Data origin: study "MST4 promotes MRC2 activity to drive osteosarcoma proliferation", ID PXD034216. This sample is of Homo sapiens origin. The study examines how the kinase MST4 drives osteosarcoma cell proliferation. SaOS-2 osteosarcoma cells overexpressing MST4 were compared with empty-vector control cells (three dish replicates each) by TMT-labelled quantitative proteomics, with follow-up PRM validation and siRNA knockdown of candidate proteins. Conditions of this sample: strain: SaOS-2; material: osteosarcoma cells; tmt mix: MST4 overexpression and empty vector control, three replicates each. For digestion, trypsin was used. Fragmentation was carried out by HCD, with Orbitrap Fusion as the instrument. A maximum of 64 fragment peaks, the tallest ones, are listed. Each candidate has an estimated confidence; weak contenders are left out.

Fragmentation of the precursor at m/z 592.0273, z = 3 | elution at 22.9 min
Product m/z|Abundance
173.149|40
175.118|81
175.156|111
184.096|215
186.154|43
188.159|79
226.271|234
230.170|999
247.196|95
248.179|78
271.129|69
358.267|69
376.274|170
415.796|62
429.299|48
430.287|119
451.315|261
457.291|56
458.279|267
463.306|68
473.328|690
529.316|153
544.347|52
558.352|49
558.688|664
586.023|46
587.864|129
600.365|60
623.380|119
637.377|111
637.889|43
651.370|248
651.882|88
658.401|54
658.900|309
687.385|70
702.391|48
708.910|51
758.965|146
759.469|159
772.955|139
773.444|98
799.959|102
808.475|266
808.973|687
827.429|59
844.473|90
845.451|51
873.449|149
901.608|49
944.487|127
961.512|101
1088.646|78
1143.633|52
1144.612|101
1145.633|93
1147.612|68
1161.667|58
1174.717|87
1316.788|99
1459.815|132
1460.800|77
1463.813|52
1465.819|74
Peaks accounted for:
whole tag: 230.170
y1-H2O: 358.267
y1: 376.274
y3++: 415.796
a1: 430.287
y4++: 451.315
b1: 458.279
y2: 473.328
b2: 529.316
y6++: 544.347
parent-H2O+++: 586.023
y7++: 587.864
y8++: 623.380
b8++: 651.370
y9++: 658.900
b4: 687.385
a6: 845.451
b6: 873.449
b7: 944.487
y7: 1174.717
y9: 1316.788
Best candidate: (tmt)-K(succ)AASGEAK(tmt)PK(tmt) (90%)
Chemical formula: C70[13C]12H139N16[15N]3O23
Theoretical neutral mass: 1773.0605 Da
Error: -0.2 ppm
Intensity explained: 46%
Backbone bonds with an ion: 8 of 9
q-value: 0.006
Neutral mass: 1773.060 Da
Order not fixed by the main ion series: G5-E6